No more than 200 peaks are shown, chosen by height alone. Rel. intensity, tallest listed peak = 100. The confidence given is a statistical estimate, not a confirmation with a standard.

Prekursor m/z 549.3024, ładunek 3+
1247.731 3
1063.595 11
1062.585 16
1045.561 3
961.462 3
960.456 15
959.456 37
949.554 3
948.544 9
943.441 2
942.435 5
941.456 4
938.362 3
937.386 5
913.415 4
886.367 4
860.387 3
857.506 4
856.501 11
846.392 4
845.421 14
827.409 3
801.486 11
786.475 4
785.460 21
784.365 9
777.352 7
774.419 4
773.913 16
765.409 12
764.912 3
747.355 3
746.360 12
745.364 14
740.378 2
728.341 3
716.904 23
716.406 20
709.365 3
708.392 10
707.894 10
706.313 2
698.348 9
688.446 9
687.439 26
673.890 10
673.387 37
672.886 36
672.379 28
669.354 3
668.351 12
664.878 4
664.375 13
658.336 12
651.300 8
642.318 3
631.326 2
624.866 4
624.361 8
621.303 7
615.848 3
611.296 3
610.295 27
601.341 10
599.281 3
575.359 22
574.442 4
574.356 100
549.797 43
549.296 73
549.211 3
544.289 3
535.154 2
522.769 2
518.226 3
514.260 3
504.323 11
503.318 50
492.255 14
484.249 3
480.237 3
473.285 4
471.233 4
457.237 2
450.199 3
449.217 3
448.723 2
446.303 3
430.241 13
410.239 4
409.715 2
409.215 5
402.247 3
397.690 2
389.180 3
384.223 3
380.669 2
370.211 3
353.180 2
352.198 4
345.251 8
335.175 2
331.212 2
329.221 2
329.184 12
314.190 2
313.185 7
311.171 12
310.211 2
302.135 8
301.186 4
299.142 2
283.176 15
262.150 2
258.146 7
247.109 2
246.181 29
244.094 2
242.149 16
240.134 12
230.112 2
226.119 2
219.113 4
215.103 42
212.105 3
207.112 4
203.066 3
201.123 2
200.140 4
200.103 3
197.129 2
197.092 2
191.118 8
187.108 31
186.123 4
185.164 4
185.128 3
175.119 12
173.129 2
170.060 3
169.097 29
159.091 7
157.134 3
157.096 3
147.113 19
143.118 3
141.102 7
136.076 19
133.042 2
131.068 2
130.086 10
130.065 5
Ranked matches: {"VDSPK[Carbamidomethyl]NFNIAGTVVK": 0.90}
Modified residues: carbamidomethylation on K5
Theoretical neutral mass: 1644.8835 Da
Intensity explained: 59%
Bond coverage: 14 of 14
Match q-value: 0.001
Protein's organism: Mus musculus
Precursor neutral mass: 1644.885 Da
Order taken from the database: none
Peak annotations:
  147.113 y1+
  246.181 y2+
  345.251 y3+
  173.129 y3++
  446.303 y4+
  503.318 y5+
  574.356 y6+
  687.439 y7+
  801.486 y8+
  948.544 y9+
  1062.585 y10+
  1247.731 y11+
  624.361 y11++
  672.886 y12++
  716.406 y13++
  773.913 y14++
  215.103 b2+
  302.135 b3+
  698.348 b6+
  845.421 b7+
  959.456 b8+
  480.237 b8++
  130.086 y1-NH3+
  1045.561 y10-NH3+
  615.848 y11-NH3++
  664.375 y12-NH3++
  707.894 y13-NH3++
  764.912 y14-H2O++
  765.409 y14-NH3++
  197.092 b2-H2O+
  827.409 b7-H2O+
  941.456 b8-H2O+
  942.435 b8-NH3+
  471.233 b8-H2O++
  642.318 b12-H2O++
  187.108 a2+
  157.134 IA-CO internal
  185.128 IA internal
  201.123 TV internal
  203.066 DS internal
  212.105 AGT-H2O internal
  230.112 AGT internal
  240.134 GTV-H2O internal
  242.149 IAG internal
  258.146 GTV internal
  283.176 PK[Carbamidomethyl] internal
  329.184 AGTV internal
  352.198 SPK[Carbamidomethyl]-H2O internal
  370.211 SPK[Carbamidomethyl] internal
  484.249 SPK[Carbamidomethyl]N internal
  544.289 PK[Carbamidomethyl]NF internal
  658.336 PK[Carbamidomethyl]NFN internal
  504.323 y5+ isotope
  575.359 y6+ isotope
  624.866 y11++ isotope
  664.878 y12-NH3++ isotope
  673.387 y12++ isotope
  673.890 y12++ 2nd isotope
  688.446 y7+ isotope
  708.392 y13-NH3++ isotope
  716.904 y13++ isotope
  774.419 y14++ isotope
  943.441 b8-NH3+ isotope
  949.554 y9+ isotope
  960.456 b8+ isotope
  961.462 b8+ 2nd isotope
  1063.595 y10+ isotope

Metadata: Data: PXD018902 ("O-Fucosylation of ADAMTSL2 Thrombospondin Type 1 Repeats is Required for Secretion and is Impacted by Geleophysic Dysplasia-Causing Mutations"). The sample was taken from Mus musculus. The sample: strain: HEK293T (expression host); material: purified recombinant ADAMTSL2-Myc-6xHis protein. The peptides result from digestion with trypsin. The measurements used Q Exactive as the mass spectrometer and HCD for fragmentation.